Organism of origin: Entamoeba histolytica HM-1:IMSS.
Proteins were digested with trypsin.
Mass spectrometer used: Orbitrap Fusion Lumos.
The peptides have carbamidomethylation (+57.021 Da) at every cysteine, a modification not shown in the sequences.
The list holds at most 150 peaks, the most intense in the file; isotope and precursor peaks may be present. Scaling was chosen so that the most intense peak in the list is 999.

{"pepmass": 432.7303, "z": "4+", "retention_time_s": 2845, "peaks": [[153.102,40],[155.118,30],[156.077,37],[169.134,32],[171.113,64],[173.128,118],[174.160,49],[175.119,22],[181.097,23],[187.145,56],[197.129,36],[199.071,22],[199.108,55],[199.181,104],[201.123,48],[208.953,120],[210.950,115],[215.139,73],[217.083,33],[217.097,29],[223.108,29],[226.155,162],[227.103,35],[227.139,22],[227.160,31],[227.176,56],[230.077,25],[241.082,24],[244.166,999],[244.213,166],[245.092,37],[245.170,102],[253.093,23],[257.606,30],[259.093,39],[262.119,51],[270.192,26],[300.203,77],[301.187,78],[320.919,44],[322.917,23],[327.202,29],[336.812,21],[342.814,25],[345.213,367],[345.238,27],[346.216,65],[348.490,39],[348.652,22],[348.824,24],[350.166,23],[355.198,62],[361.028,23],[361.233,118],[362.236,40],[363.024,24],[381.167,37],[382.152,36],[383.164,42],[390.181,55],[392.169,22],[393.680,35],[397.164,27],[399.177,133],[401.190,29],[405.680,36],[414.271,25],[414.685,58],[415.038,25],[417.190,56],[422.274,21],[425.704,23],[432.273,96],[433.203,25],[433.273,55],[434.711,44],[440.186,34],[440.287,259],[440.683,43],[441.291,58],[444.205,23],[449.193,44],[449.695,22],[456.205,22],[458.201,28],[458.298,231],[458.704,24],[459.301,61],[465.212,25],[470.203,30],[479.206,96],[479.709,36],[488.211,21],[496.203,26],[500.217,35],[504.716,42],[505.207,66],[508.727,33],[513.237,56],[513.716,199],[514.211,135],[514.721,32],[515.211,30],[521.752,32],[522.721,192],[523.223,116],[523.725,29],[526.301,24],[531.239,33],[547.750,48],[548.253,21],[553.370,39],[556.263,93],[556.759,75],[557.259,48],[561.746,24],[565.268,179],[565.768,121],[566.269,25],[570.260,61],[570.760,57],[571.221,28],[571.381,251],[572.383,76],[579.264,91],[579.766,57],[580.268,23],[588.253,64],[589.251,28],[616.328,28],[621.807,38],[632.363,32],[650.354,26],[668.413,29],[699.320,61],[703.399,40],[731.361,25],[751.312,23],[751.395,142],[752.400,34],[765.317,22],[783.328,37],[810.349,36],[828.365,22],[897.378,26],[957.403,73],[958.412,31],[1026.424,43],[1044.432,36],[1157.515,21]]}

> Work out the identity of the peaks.
y2: 244.166
y3: 345.213
y4: 458.298
y5: 571.381
b2: 262.119
b3: 399.177
b4++: 257.606
b5: 571.221
b6: 699.320
b6++: 350.166
b7: 828.365
b7++: 414.685
b8: 957.403
b8++: 479.206
b9: 1044.432
b9++: 522.721
b10: 1157.515
b10++: 579.264
y2-H2O: 226.155
y2-NH3: 227.139
y3-H2O: 327.202
y4-H2O: 440.287
y5-H2O: 553.370
b2-NH3: 245.092
b3-H2O: 381.167
b3-NH3: 382.152
b7-H2O: 810.349
b7-H2O++: 405.680
b8-H2O++: 470.203
b9-H2O: 1026.424
b9-H2O++: 513.716
b10-H2O++: 570.260
int TP-CO: 171.113
int SI-CO: 173.128
int TP-H2O: 181.097
int LT-CO: 187.145
int LT-H2O: 197.129
int ES-H2O: 199.071
int TP: 199.108
int IL-CO: 199.181
int SI: 201.123
int LT: 215.139
int ES: 217.083
int IL: 227.176
int EE-H2O: 241.082
int HN[Deamidated]: 253.093
int EE: 259.093
int GKEE: 444.205
y2-H2O M+1: 227.160
y2 M+1: 245.170
y3 M+1: 346.216
y4-H2O M+1: 441.291
y4 M+1: 459.301
b8++ M+1: 479.709
b9++ M+1: 523.223
b9++ M+2: 523.725
b10-H2O++ M+1: 570.760
y5 M+1: 572.383
b10++ M+1: 579.766
b10++ M+2: 580.268
b8 M+1: 958.412

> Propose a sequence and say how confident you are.
FNHN[Deamidated]GKEESILLTPK - almost certain

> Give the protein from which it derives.
PPi-type phosphoenolpyruvate carboxykinase 1 (PEPCK1, C4LY96), residues 428 to 442 (other genes whose proteins hold it: 2).

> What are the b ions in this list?
b2, b3, b4, b5, b6, b7, b8, b9 and b10.

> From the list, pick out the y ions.
y2, y3, y4 and y5.